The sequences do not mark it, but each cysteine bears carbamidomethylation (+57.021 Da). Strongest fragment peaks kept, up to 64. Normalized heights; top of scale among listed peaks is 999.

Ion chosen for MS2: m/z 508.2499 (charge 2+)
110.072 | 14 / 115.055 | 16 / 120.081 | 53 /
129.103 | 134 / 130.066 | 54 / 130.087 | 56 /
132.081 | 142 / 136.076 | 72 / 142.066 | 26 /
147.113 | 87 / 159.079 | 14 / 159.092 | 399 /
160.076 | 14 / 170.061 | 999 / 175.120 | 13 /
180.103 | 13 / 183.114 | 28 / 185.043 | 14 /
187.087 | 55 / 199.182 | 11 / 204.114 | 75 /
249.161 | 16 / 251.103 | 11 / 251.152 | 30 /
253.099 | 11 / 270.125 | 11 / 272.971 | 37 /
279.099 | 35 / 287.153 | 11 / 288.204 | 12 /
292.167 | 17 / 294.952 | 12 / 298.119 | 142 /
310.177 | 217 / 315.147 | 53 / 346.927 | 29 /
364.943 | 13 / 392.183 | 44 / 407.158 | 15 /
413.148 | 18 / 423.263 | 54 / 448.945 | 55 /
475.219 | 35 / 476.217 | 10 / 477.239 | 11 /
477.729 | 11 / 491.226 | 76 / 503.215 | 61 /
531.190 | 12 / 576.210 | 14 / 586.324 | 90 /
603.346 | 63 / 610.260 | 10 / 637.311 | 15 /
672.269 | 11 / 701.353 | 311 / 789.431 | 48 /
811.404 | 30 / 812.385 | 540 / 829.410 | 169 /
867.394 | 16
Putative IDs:
* WQDYIYK, very strong
Modified residues: none
Elemental formula: C50H66N10O13
Share of listed intensity explained: 54%
Bond coverage: 6 of 6
Neutral mass: 1014.485 Da
Order taken from the database: none
Marked peaks:
110.072 | 14 <unassigned> / 115.055 | 16 <unassigned> / 120.081 | 53 <unassigned> /
129.103 | 134 <y1-H2O> / 130.066 | 54 <unassigned> / 130.087 | 56 <y1-NH3> /
132.081 | 142 <unassigned> / 136.076 | 72 <imm Y> / 142.066 | 26 <unassigned> /
147.113 | 87 <y1> / 159.079 | 14 <unassigned> / 159.092 | 399 <imm W> /
160.076 | 14 <unassigned> / 170.061 | 999 <unassigned> / 175.120 | 13 <unassigned> /
180.103 | 13 <unassigned> / 183.114 | 28 <unassigned> / 185.043 | 14 <unassigned> /
187.087 | 55 <unassigned> / 199.182 | 11 <unassigned> / 204.114 | 75 <unassigned> /
249.161 | 16 <unassigned> / 251.103 | 11 <int DY-CO> / 251.152 | 30 <unassigned> /
253.099 | 11 <unassigned> / 270.125 | 11 <unassigned> / 272.971 | 37 <unassigned> /
279.099 | 35 <int DY> / 287.153 | 11 <a2> / 288.204 | 12 <unassigned> /
292.167 | 17 <y2-H2O> / 294.952 | 12 <unassigned> / 298.119 | 142 <b2-NH3> /
310.177 | 217 <y2> / 315.147 | 53 <b2> / 346.927 | 29 <unassigned> /
364.943 | 13 <unassigned> / 392.183 | 44 <int DYI> / 407.158 | 15 <int QDY> /
413.148 | 18 <b3-NH3> / 423.263 | 54 <y3> / 448.945 | 55 <unassigned> /
475.219 | 35 <unassigned> / 476.217 | 10 <unassigned> / 477.239 | 11 <unassigned> /
477.729 | 11 <unassigned> / 491.226 | 76 <unassigned> / 503.215 | 61 <unassigned> /
531.190 | 12 <unassigned> / 576.210 | 14 <b4-NH3> / 586.324 | 90 <y4> /
603.346 | 63 <unassigned> / 610.260 | 10 <unassigned> / 637.311 | 15 <unassigned> /
672.269 | 11 <unassigned> / 701.353 | 311 <y5> / 789.431 | 48 <unassigned> /
811.404 | 30 <y6-H2O> / 812.385 | 540 <y6-NH3> / 829.410 | 169 <y6> /
867.394 | 16 <unassigned>

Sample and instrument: Sampled organism(s): Homo sapiens. Fragmentation was carried out by HCD.